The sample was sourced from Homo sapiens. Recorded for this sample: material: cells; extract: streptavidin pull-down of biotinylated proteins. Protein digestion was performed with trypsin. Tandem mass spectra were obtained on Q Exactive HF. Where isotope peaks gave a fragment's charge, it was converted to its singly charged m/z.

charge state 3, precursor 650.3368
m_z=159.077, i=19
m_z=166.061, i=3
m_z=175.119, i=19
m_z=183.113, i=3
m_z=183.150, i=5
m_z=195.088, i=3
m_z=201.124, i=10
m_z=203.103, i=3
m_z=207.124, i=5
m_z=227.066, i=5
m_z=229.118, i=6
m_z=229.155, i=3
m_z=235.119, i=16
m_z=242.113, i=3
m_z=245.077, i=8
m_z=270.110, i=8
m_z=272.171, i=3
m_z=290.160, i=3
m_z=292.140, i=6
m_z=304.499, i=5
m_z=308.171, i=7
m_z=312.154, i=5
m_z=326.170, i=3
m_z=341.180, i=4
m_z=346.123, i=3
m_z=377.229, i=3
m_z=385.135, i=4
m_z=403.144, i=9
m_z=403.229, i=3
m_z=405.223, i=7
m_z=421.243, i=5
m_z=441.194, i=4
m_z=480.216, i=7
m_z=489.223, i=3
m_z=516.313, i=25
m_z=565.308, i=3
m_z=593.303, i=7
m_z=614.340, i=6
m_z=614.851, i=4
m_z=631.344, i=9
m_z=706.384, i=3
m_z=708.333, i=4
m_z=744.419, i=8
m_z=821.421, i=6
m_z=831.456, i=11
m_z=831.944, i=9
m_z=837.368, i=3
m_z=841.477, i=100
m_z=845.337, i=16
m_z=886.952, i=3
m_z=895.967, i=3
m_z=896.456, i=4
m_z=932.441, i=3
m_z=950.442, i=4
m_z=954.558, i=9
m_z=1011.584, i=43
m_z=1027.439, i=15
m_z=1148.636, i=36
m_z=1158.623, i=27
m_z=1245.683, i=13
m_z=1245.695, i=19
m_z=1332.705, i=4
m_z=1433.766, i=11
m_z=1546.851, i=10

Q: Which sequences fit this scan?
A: GTEDITSPHGIPLDLLDR (prob. 0.99)

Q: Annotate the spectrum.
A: 175.119 = y1 +R, 403.229 = y3 +LD, 516.313 = y4 +L, 631.344 = y5 +D, 744.419 = y6 +L, 841.477 = y7 +P, 421.243 = y7++, 954.558 = y8 +I, 1011.584 = y9 +G, 1148.636 = y10 +H, 1245.695 = y11 +P, 1332.705 = y12 +S, 1433.766 = y13 +T, 1546.851 = y14 +I, 831.456 = y15++ +D, 895.967 = y16++ +E, 159.077 = b2 +GT, 403.144 = b4 +ED, 614.340 = y11-H2O++, 886.952 = y16-H2O++, 270.110 = b3-H2O, 385.135 = b4-H2O, 489.223 = b10-H2O++, 708.333 = b14-H2O++, 821.421 = b16-H2O++, 195.088 = int(HG), 201.124 = int(DI-CO), 207.124 = int(PH-CO), 227.066 = int(ED-H2O), 229.118 = int(DI), 235.119 = int(PH), 245.077 = int(ED), 292.140 = int(PHG), 308.171 = int(HGI), 326.170 = int(PLD), 346.123 = int(TED), 405.223 = int(PHGI)